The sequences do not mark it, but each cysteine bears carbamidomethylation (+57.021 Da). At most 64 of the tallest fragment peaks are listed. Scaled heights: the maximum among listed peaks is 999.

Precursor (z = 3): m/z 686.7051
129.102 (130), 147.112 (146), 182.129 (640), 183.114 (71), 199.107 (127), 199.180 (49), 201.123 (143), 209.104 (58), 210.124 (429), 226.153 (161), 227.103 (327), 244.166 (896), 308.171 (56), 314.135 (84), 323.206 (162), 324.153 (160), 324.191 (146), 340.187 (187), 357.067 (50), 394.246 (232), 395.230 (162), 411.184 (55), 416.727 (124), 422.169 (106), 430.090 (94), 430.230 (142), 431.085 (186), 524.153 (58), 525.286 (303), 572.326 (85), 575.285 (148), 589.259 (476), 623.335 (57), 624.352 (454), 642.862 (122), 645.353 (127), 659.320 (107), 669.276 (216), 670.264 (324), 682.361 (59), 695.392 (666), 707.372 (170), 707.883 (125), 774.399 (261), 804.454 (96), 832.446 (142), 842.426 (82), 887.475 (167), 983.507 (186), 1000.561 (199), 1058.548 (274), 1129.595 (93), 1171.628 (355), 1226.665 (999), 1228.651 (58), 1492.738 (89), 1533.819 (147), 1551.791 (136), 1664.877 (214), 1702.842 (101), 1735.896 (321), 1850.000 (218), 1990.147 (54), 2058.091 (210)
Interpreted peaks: no assignments
Call: unassigned

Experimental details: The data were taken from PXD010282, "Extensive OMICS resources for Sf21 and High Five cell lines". Organisms in this study: Spodoptera frugiperda and Trichoplusia ni. Enzyme used for proteolysis: trypsin. Peaks come from MaxQuant's processed lists, in which most multiply charged fragments are given as 1+.